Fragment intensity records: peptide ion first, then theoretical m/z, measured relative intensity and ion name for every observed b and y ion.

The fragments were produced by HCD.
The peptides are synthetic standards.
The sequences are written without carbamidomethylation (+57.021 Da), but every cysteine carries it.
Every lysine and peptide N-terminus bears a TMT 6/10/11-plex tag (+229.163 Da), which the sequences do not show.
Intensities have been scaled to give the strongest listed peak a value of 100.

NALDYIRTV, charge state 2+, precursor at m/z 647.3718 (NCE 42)
118.086	2	y1
219.134	9	y2
344.213	25	b1
375.235	7	y3
415.250	27	b2
488.319	4	y4
528.334	14	b3
538.309	8	b7++
588.832	1	b8++
643.361	100	b4
651.382	41	y5
766.409	5	y6
806.425	30	b5
879.493	4	y7
919.509	7	b6
950.531	4	y8

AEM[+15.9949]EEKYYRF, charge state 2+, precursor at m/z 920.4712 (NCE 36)
301.207	93	b1
322.187	26	y2
430.250	100	b2
485.251	16	y3
503.290	26	y5++
567.811	23	y6++
632.332	29	y7++
648.314	37	y4
759.881	15	b8++
837.932	21	b9++
1005.572	83	y5
1134.615	87	y6
1263.657	50	y7

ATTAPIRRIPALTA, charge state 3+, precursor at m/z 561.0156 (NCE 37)
191.103	100	y2
301.207	14	b1
503.303	29	b3
548.843	29	b8++
574.340	57	b4
690.920	14	y13++

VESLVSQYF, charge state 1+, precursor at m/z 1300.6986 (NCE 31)
329.150	2	y2
329.239	15	b1
458.281	28	b2
545.313	50	b3
658.397	100	b4
757.466	92	b5
844.498	39	b6
972.556	37	b7
1135.620	20	b8

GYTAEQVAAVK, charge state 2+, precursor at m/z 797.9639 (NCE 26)
287.192	13	b1
376.276	100	y1
450.255	30	b2
475.344	40	y2
546.381	42	y3
551.303	21	b3
617.418	59	y4
622.340	22	b4
716.487	28	y5
751.382	46	b5
844.545	30	y6
879.441	43	b6
973.588	22	y7
978.509	46	b7
1044.625	15	y8
1049.547	32	b8
1120.584	37	b9
1145.673	21	y9
1219.652	59	b10
1308.736	5	y10